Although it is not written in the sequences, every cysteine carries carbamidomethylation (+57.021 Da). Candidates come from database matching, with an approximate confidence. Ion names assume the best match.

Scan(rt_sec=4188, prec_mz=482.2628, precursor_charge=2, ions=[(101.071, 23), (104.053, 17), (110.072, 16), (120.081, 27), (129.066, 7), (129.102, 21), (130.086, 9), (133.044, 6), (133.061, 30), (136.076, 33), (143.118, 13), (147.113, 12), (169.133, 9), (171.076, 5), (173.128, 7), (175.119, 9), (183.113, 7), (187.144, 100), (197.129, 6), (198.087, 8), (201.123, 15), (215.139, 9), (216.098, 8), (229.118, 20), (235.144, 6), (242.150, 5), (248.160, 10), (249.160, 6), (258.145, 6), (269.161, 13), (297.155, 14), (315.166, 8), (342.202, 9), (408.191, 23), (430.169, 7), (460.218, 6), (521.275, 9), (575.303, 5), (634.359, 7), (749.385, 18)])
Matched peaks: y_1 (147.113); y_2 (248.160); y_3 (408.191); y_4 (521.275); y_5 (634.359); y_6 (749.385); b_2 (215.139); y_1-H2O (129.102); y_1-NH3 (130.086); b_2-H2O (197.129); a_2 (187.144); internal LDL (342.202); immonium C(cam) (133.044)
Peptide call: TLDLLCTK
Confidence: 99%
Bond coverage: 6 of 7; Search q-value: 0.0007; Cleavage: one end was not made by the enzyme; Stretches of unproven order: T1-L2

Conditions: Organism(s): Arabidopsis thaliana. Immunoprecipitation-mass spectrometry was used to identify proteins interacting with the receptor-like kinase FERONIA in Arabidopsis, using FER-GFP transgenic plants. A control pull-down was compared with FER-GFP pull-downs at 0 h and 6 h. The protease here was trypsin. Setup: Q Exactive Plus, HCD.